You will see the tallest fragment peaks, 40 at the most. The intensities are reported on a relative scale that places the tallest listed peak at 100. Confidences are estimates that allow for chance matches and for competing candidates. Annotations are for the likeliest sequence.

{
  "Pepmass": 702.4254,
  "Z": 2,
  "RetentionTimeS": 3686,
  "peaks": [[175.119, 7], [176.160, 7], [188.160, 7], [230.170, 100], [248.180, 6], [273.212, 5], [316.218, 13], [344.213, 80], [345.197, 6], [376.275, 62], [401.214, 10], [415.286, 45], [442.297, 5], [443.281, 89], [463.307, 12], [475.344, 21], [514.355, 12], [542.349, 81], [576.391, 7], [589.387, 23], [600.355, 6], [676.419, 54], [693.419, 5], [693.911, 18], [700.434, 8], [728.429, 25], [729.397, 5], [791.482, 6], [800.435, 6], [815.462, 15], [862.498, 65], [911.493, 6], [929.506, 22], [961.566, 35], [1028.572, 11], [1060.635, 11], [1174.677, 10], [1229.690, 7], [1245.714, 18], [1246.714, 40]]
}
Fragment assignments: 230.170 [whole tag], 316.218 [a1], 344.213 [b1], 376.275 [y1], 415.286 [a2], 443.281 [b2], 475.344 [y2], 514.355 [a3], 542.349 [b3], 589.387 [y3], 676.419 [y4], 693.419 [precursor-H2O++], 693.911 [precursor-NH3++], 700.434 [a4], 728.429 [b4], 815.462 [b5], 862.498 [y5], 911.493 [b6-H2O], 929.506 [b6], 961.566 [y6], 1028.572 [b7], 1060.635 [y7]
Likeliest peptide: [TMT6plex]-NVVWSNVK[TMT6plex]
Confidence in the match: near certain, 99%
Formula: C59[13C]8H108N14[15N]2O16
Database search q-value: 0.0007
From protein: RE60105p (Dmel\CG32109, Q9VU04)
Residues: 161-168
Residues whose order the peaks leave open: none

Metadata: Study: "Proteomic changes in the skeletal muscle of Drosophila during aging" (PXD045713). The sample material stems from Drosophila melanogaster. The digest was prepared with trypsin. Data were collected with HCD fragmentation on Orbitrap Fusion.